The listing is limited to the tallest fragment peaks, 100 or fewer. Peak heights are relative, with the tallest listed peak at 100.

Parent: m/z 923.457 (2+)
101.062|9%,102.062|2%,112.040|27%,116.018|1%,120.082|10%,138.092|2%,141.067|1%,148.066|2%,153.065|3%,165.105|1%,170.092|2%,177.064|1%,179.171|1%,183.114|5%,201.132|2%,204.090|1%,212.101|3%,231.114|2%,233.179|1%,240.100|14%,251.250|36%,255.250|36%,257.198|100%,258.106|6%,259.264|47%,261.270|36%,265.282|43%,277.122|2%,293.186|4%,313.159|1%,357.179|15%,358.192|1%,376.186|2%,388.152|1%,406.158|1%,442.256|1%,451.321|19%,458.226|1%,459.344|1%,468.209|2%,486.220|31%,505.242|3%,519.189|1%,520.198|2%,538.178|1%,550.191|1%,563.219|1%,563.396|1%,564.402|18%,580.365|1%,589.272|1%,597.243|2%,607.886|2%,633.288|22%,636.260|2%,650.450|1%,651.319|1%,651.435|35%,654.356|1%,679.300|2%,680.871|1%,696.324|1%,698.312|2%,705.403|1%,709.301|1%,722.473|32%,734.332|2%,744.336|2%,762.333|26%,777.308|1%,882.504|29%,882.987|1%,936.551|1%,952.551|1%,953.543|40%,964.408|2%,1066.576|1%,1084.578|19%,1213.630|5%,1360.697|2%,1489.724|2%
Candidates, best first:
  [Acetyl]-SQVEFEMAC[Carbamidomethyl]ASLK[TMTpro], confident
Calculated monoisotopic mass: 1844.8973 Da
Bonds covered: 11 of 12
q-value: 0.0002
Protein's organism: Cricetulus griseus
Explained peaks:
- 120.082: imm(F)
- 240.100: b2-H2O
- 258.106: b2
- 357.179: b3
- 376.186: int. VEF
- 388.152: int. EFE-H2O
- 406.158: int. EFE
- 451.321: y1
- 458.226: a4
- 468.209: b4-H2O
- 486.220: b4
- 564.402: y2
- 633.288: b5
- 651.435: y3
- 722.473: y4
- 734.332: a6
- 762.333: b6
- 882.504: y5
- 953.543: y6
- 964.408: b8
- 1066.576: y7-H2O
- 1084.578: y7
- 1213.630: y8
- 1360.697: y9
- 1489.724: y10

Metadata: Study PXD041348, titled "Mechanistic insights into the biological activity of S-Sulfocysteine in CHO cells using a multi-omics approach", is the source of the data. The sample was obtained from Cricetulus griseus. Experimental condition: run type: fraction series; strain: CHO-K1 GS; material: cells; extract: tryptic peptides, high pH reversed-phase fraction; fraction: fraction 2. The digesting enzyme was trypsin. These spectra were measured on timsTOF Pro.